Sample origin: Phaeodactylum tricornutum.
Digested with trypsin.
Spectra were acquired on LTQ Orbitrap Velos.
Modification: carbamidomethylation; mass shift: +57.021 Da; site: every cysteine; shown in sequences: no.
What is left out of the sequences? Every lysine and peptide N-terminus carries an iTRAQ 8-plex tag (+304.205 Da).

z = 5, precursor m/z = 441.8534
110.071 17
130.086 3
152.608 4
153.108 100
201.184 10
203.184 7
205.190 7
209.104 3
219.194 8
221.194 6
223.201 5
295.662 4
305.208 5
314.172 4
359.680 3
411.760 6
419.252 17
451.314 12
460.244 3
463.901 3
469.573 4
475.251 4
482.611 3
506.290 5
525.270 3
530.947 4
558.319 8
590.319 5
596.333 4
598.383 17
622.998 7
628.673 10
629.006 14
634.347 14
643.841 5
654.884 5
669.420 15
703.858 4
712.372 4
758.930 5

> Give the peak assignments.
- 110.07: immonium H
- 419.25: b1
- 598.38: y2
- 669.42: y3
- 451.31: y1
- 558.32: y12+++
- 654.88: y8++
- 590.32: b3
- 758.93: y10++
- 643.84: b9++
- 506.29: y10+++
- 703.86: b10-NH3++
- 596.33: y13+++
- 475.25: b10+++
- 712.37: b10++
- 482.61: y9+++

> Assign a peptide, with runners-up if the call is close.
NNGVAHFLEHLAFK (0.99)